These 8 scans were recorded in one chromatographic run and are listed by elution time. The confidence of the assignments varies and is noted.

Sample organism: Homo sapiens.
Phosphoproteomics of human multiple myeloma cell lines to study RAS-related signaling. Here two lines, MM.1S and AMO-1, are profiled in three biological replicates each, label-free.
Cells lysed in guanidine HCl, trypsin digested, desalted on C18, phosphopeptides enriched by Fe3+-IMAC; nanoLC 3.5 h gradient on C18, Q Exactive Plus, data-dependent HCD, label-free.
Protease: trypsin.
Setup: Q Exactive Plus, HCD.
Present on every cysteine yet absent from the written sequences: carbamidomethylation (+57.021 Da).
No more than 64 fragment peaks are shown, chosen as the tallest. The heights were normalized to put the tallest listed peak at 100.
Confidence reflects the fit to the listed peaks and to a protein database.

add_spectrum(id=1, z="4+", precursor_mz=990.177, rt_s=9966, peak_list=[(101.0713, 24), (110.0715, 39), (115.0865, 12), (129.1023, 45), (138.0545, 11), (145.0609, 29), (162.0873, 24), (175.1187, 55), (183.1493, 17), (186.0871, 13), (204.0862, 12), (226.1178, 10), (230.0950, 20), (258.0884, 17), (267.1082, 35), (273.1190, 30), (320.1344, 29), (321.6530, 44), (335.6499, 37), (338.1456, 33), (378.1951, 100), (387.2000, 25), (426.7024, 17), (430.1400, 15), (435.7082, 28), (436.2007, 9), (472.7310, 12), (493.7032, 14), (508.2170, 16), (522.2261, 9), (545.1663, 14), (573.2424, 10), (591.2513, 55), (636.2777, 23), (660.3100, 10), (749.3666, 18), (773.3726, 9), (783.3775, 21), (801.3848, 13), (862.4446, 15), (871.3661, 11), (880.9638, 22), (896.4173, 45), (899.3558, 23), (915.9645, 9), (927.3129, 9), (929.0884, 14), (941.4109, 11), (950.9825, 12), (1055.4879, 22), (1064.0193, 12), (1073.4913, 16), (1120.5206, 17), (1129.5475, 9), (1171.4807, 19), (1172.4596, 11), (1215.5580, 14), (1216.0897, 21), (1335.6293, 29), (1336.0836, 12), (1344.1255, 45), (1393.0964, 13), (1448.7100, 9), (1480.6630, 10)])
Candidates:
1. HEAPSS[+79.9663]PISGQPCGDDQNAS[+79.9663]PSKLSKEELIQSMDR with an M+2 precursor (confidence 0.85)
2. HEAPSS[+79.9663]PISGQPCGDDQN[+0.9840]AS[+79.9663]PSKLSKEELIQSMDR with an M+1 precursor (confidence 0.05)
The 1 Da shift has two readings: isotope or deamidation.
PTMs: phosphorylation on S6 and phosphorylation on S20; Matched intensity: 53%; Source protein: Nuclear receptor corepressor 1 (NCOR1, O75376); Protein positions: 153-187; Observed mass: 3956.679 Da (M+2 peak)
Matched peaks, taking the likeliest candidate: 101.0713 Q immonium, 110.0715 H immonium, 145.0609 internal SG, 175.1187 y1, 186.0871 internal GQ, 226.1178 internal QP, 230.0950 internal PC-CO, 258.0884 internal PC, 267.1082 b2, 273.1190 y2-NH3, 320.1344 b3-H2O, 338.1456 b3, 430.1400 internal PCGD, 493.7032 b9^2, 508.2170 y4, 522.2261 b5, 545.1663 internal PCGDD, 591.2513 b6-H3PO4, 636.2777 y5, 749.3666 y6, 801.3848 b8-H3PO4, 862.4446 y7, 871.3661 a8, 880.9638 y15^2, 899.3558 b8, 929.0884 y24^3, 950.9825 y17-H3PO4^2, 1073.4913 b11-H3PO4, 1120.5206 y9, 1129.5475 y20-H3PO4^2, 1171.4807 b11, 1336.0836 y23-NH3^2, 1344.1255 y24-H3PO4^2, 1393.0964 y24^2

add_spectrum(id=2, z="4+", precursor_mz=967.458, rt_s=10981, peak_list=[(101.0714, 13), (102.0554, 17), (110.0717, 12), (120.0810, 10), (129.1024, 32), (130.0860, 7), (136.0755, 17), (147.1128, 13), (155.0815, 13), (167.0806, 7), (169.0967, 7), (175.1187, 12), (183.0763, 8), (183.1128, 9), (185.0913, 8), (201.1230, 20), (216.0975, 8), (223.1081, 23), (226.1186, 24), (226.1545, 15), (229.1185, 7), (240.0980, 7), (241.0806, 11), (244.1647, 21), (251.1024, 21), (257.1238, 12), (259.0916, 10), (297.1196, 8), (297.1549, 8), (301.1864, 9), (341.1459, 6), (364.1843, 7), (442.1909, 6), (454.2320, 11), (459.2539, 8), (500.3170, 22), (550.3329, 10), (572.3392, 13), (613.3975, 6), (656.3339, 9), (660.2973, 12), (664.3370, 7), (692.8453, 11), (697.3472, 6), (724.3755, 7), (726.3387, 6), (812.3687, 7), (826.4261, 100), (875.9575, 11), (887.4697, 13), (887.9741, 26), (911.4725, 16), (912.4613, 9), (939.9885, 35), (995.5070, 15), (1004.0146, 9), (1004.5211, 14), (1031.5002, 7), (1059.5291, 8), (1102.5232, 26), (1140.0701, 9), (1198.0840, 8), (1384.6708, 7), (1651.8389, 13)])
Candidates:
1. SYLSSSAPSSS[+79.9663]PAGLDGSQQGAVPGLGPKPGCTDLGTGPK with an M+1 precursor (confidence 0.35)
2. SYLSSS[+79.9663]APSSSPAGLDGSQQGAVPGLGPKPGCTDLGTGPK with an M+1 precursor (confidence 0.15)
3. SYLSSSAPS[+79.9663]SSPAGLDGSQQGAVPGLGPKPGCTDLGTGPK with an M+1 precursor (confidence 0.15)
4. SYLSS[+79.9663]SAPSSSPAGLDGSQQGAVPGLGPKPGCTDLGTGPK with an M+1 precursor (confidence 0.10)
Positional isomers that this scan does not fully resolve.
Observed mass: 3865.803 Da (M+1 peak)
Matched peaks, taking the likeliest candidate: 101.0714 Q immonium, 129.1024 y1-H2O, 130.0860 y1-NH3, 136.0755 Y immonium, 147.1128 y1, 155.0815 internal PG, 167.0806 internal PS-H2O, 169.0967 internal AP, 183.1128 internal LS-H2O, 185.0913 internal PS, 201.1230 internal LS, 216.0975 internal SQ, 223.1081 a2, 226.1186 internal PAG, 226.1545 y2-H2O, 229.1185 internal LD, 244.1647 y2, 251.1024 b2, 257.1238 internal QQ, 301.1864 y3, 364.1843 b3, 459.2539 y5, 550.3329 internal PGLGPK, 572.3392 y6, 664.3370 y13^2, 692.8453 y14^2, 826.4261 y17^2, 875.9575 y18^2, 911.4725 y19^2, 939.9885 y20^2, 995.5070 y21-NH3^2, 1004.0146 y21^2, 1004.5211 y21^2 M+1, 1059.5291 y22-NH3^2, 1102.5232 y11, 1140.0701 y24^2, 1384.6708 y14, 1651.8389 y17

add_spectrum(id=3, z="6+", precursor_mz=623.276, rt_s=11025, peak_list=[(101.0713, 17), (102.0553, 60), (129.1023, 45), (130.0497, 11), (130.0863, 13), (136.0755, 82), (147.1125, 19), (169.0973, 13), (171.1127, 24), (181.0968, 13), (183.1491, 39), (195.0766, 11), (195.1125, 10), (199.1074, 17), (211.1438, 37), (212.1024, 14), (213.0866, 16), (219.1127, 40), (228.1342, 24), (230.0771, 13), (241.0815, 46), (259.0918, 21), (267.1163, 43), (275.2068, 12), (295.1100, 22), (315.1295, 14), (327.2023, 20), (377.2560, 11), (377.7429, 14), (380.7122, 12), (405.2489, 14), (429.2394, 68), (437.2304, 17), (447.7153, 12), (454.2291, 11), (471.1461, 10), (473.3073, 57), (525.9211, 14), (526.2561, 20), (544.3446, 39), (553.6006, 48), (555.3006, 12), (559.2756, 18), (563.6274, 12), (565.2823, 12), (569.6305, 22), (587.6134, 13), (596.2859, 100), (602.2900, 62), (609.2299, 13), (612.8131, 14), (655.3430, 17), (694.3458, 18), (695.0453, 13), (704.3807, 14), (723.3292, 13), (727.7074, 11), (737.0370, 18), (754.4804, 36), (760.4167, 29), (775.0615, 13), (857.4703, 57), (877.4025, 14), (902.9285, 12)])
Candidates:
1. YMAENPTAGVVQEEEEDNLEYDS[+79.9663]DGNPIAPTKK with an M+1 precursor (confidence 0.90)
PTMs: phosphorylation on S23; Matched intensity: 36%; Source protein: ATP-dependent RNA helicase DDX42 (DDX42, Q86XP3); Protein positions: 163-195; Observed mass: 3733.612 Da (M+1 peak)
Matched peaks: 101.0713 Q immonium, 102.0553 E immonium, 129.1023 y1-H2O, 130.0863 y1-NH3, 136.0755 Y immonium, 147.1125 y1, 228.1342 internal AGV, 267.1163 a2, 275.2068 y2, 295.1100 b2, 315.1295 internal AEN, 327.2023 internal VVQ, 377.7429 y7^2, 473.3073 y4, 544.3446 y5, 555.3006 y11-H3PO4^2, 609.2299 b5, 612.8131 y12-H3PO4^2, 694.3458 y13-H3PO4^2, 754.4804 y7

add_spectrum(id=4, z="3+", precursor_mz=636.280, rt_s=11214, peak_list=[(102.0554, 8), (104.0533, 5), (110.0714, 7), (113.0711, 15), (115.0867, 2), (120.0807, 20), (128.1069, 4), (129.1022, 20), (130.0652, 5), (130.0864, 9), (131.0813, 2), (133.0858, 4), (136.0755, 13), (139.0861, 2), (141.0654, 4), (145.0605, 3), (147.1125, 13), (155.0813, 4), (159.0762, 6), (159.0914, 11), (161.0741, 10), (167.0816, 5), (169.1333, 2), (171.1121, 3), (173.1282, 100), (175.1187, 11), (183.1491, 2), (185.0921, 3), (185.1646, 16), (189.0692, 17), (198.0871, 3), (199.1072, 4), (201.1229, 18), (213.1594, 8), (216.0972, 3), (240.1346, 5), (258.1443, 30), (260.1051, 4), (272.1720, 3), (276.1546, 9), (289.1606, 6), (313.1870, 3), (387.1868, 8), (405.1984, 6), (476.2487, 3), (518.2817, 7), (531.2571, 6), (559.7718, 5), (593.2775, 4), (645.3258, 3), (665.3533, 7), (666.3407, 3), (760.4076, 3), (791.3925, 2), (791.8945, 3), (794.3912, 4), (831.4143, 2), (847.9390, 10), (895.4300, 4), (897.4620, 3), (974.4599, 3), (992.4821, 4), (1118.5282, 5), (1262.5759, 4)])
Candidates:
1. KEVNFSVDQNTSS[+79.9663]ENK with an M+1 precursor (confidence 0.10)
2. KEVNFSVDQNTS[+79.9663]SENK with an M+1 precursor (confidence 0.10)
3. KEVNFSVDQNT[+79.9663]SSENK with an M+1 precursor (confidence 0.05)
Positional isomers that this scan does not fully resolve.
Observed mass: 1905.818 Da (M+1 peak)
Matched peaks, taking the likeliest candidate: 102.0554 E immonium, 120.0807 F immonium, 129.1022 y1-H2O, 130.0864 y1-NH3, 131.0813 y2^2, 147.1125 y1, 240.1346 b2-H2O, 258.1443 b2, 1262.5759 b11

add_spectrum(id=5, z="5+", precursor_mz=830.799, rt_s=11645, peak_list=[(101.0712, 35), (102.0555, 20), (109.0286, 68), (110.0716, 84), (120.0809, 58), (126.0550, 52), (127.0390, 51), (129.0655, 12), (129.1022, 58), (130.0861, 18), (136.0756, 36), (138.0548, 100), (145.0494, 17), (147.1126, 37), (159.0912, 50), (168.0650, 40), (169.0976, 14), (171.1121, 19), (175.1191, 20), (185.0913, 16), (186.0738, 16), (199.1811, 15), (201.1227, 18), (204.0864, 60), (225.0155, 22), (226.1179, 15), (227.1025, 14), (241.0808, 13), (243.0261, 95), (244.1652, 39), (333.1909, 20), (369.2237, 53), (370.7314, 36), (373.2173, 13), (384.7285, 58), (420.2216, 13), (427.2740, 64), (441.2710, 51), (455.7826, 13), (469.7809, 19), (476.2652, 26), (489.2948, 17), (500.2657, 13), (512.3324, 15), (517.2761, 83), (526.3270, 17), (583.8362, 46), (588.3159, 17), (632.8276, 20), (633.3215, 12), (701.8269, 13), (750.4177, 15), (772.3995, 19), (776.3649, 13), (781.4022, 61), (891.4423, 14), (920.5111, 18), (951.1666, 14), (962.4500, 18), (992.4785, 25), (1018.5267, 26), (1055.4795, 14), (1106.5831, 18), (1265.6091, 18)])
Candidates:
1. FGRKPS[+79.9663]LIGLDPEQGHLNPMSYTQHCITTMAAPSWK with an M+1 precursor (confidence 0.85)
2. FGRKPS[+79.9663]LIGLDPEQGHLN[+0.9840]PMSYTQHCITTMAAPSWK (confidence 0.05)
The 1 Da shift has two readings: isotope or deamidation.
PTMs: phosphorylation on S6; Matched intensity: 44%; Source protein: Phosphatidylinositol 3,4,5-trisphosphate-dependent Rac exchanger 1 protein (PREX1, Q8TCU6); Protein positions: 996-1031; Observed mass: 4148.959 Da (M+1 peak)
Matched peaks, taking the likeliest candidate: 101.0712 Q immonium, 102.0555 E immonium, 110.0716 H immonium, 120.0809 F immonium, 129.1022 y1-H2O, 130.0861 y1-NH3, 136.0756 Y immonium, 147.1126 y1, 159.0912 W immonium, 333.1909 y2, 384.7285 b7-H3PO4^2, 420.2216 y3, 441.2710 b8-H3PO4^2, 469.7809 b9-H3PO4^2, 489.2948 b4, 517.2761 y4, 526.3270 b10-H3PO4^2, 583.8362 b11-H3PO4^2, 588.3159 y5, 632.8276 b11^2, 701.8269 y12^2, 891.4423 y8, 962.4500 y25^3, 992.4785 y9, 1018.5267 b9-H2O, 1055.4795 y18^2, 1265.6091 y11

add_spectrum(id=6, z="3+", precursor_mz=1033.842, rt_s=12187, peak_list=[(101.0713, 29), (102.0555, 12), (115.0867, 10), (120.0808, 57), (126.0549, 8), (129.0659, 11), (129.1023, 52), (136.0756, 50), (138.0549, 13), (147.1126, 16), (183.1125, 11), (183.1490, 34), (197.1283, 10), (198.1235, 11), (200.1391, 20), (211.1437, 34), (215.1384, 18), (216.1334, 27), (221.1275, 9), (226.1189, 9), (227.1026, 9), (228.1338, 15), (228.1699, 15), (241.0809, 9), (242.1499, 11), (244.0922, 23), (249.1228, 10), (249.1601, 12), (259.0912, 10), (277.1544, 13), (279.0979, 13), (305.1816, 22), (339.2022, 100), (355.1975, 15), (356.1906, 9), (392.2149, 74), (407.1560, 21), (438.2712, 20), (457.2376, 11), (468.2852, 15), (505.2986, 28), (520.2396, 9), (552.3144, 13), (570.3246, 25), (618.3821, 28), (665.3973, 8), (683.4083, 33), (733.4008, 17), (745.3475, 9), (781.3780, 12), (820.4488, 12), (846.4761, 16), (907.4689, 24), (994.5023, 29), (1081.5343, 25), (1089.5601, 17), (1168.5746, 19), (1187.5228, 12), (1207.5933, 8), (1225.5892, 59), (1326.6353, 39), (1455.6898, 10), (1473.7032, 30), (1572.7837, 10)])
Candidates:
1. SKS[+79.9663]ATLLYDQPLQVFTGSSSSSDLISGTK with an M+2 precursor (confidence 0.45)
2. SKSAT[+79.9663]LLYDQPLQVFTGSSSSSDLISGTK with an M+2 precursor (confidence 0.40)
3. S[+79.9663]KSATLLYDQPLQVFTGSSSSSDLISGTK with an M+2 precursor (confidence 0.15)
Positional isomers that this scan does not fully resolve.
Source protein: Erbin (ERBIN, Q96RT1); Protein positions: 913-941; Observed mass: 3098.504 Da (M+2 peak)
Matched peaks, taking the likeliest candidate: 101.0713 Q immonium, 120.0808 F immonium, 129.1023 y1-H2O, 136.0756 Y immonium, 147.1126 y1, 183.1490 internal PL-CO, 197.1283 internal TL-H2O, 198.1235 b2-H2O, 200.1391 internal QV-CO, 211.1437 internal PL, 215.1384 internal TL, 216.1334 b2, 221.1275 internal FT-CO, 226.1189 internal QP, 228.1338 internal QV, 242.1499 internal LQ, 244.0922 internal DQ, 249.1228 internal FT, 249.1601 internal LY-CO, 277.1544 internal LY, 279.0979 internal YD, 305.1816 y3, 339.2022 internal QPL, 356.1906 b4-H3PO4, 392.2149 y4, 407.1560 internal YDQ, 438.2712 internal PLQV, 457.2376 b5-H3PO4, 505.2986 y5, 520.2396 internal LYDQ, 570.3246 b6-H3PO4, 618.3821 y6, 683.4083 b7-H3PO4, 733.4008 y7, 781.3780 b7, 820.4488 y8, 846.4761 b8-H3PO4, 907.4689 y9, 994.5023 y10, 1081.5343 y11, 1089.5601 b10-H3PO4, 1168.5746 y12, 1187.5228 b10, 1207.5933 y13-H2O, 1225.5892 y13, 1326.6353 y14, 1455.6898 y15-H2O, 1473.7032 y15, 1572.7837 y16

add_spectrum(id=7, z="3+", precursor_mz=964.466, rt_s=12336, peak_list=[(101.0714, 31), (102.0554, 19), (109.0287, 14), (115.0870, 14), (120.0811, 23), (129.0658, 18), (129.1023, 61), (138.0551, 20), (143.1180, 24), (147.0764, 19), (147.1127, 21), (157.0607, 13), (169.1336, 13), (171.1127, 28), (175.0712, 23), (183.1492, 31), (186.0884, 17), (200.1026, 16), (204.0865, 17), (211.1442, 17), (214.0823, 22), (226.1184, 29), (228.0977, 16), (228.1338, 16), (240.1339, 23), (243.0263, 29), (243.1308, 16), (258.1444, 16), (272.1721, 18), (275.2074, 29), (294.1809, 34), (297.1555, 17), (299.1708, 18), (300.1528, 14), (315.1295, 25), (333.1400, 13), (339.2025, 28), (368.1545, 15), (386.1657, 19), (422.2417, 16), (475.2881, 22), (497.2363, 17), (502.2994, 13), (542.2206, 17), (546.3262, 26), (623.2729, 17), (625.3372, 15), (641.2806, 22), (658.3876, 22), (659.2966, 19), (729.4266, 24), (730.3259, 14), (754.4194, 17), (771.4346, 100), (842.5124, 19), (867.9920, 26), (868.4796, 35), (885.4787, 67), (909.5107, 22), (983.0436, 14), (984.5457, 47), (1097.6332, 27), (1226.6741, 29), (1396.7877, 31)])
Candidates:
1. SSGTASS[+79.9663]VAFT[+79.9663]PLQGLEIVNPQAAEKK with an M+1 precursor (confidence 0.70)
2. SSGTAS[+79.9663]SVAFT[+79.9663]PLQGLEIVNPQAAEKK with an M+1 precursor (confidence 0.25)
Positional isomers that this scan does not fully resolve.
Source protein: U4/U6 small nuclear ribonucleoprotein Prp31 (PRPF31, Q8WWY3); Protein positions: 445-471; Observed mass: 2890.376 Da (M+1 peak)
Matched peaks, taking the likeliest candidate: 101.0714 Q immonium, 102.0554 E immonium, 120.0811 F immonium, 129.1023 y1-H2O, 143.1180 internal VA-CO, 147.0764 a2, 147.1127 y1, 157.0607 b2-H2O, 171.1127 internal VA, 175.0712 b2, 183.1492 internal PL-CO, 186.0884 internal QG, 200.1026 internal QA, 211.1442 internal PL, 214.0823 b3-H2O, 226.1184 internal PQ, 240.1339 internal EK-H2O, 258.1444 internal EK, 275.2074 y2, 297.1555 internal PQA, 299.1708 internal LQG, 300.1528 internal GLE, 315.1295 b4-H2O, 333.1400 b4, 339.2025 internal PLQ, 386.1657 b5-H2O, 475.2881 y4, 497.2363 internal PQAAE, 546.3262 y5, 659.2966 b8-H3PO4, 771.4346 y7, 867.9920 y16^2, 885.4787 y8, 909.5107 y17-H3PO4^2, 983.0436 y18-H3PO4^2, 984.5457 y9, 1097.6332 y10, 1226.6741 y11, 1396.7877 y13

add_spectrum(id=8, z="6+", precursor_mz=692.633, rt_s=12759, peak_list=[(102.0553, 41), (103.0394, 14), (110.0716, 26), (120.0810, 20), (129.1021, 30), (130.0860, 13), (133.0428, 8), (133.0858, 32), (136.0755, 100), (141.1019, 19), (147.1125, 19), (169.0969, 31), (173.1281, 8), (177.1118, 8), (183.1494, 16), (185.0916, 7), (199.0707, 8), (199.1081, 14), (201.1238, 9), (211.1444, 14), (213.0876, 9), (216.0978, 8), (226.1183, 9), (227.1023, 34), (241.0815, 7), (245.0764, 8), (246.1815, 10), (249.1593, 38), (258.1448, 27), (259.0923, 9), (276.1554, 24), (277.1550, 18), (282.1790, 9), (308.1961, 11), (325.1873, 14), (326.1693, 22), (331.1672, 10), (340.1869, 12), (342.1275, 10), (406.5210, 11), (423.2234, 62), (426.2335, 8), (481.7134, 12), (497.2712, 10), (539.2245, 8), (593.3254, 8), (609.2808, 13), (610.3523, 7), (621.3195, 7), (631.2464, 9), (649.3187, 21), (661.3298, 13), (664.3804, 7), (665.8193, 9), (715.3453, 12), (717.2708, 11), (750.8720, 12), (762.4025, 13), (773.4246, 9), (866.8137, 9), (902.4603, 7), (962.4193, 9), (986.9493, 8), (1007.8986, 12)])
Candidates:
1. YLPLNTALYEPPLDPELPALDS[+79.9663]DGDS[+79.9663]DDGEDGRGDEK with an M+2 precursor (confidence 0.35)
2. YLPLNT[+79.9663]ALYEPPLDPELPALDSDGDS[+79.9663]DDGEDGRGDEK with an M+2 precursor (confidence 0.25)
3. YLPLNTALY[+79.9663]EPPLDPELPALDSDGDS[+79.9663]DDGEDGRGDEK with an M+2 precursor (confidence 0.25)
Positional isomers that this scan does not fully resolve.
Source protein: PHD finger protein 10 (PHF10, Q8WUB8); Protein positions: 276-312; Observed mass: 4149.754 Da (M+2 peak)
Matched peaks, taking the likeliest candidate: 102.0553 E immonium, 129.1021 y1-H2O, 130.0860 y1-NH3, 136.0755 Y immonium, 147.1125 y1, 249.1593 a2, 258.1448 y2-H2O, 276.1554 y2, 277.1550 b2, 282.1790 internal LPA, 308.1961 internal PPL, 325.1873 internal PLN, 326.1693 internal PLD, 331.1672 y6^2, 340.1869 internal PEL, 342.1275 internal DPE, 423.2234 internal PPLD, 426.2335 internal PLNT, 481.7134 y9^2, 497.2712 internal PLNTA, 539.2245 y10^2, 610.3523 internal PLNTAL, 631.2464 y12-H3PO4^2, 649.3187 internal PPLDPE, 661.3298 y6, 717.2708 y14-H3PO4^2, 773.4246 b7, 962.4193 y9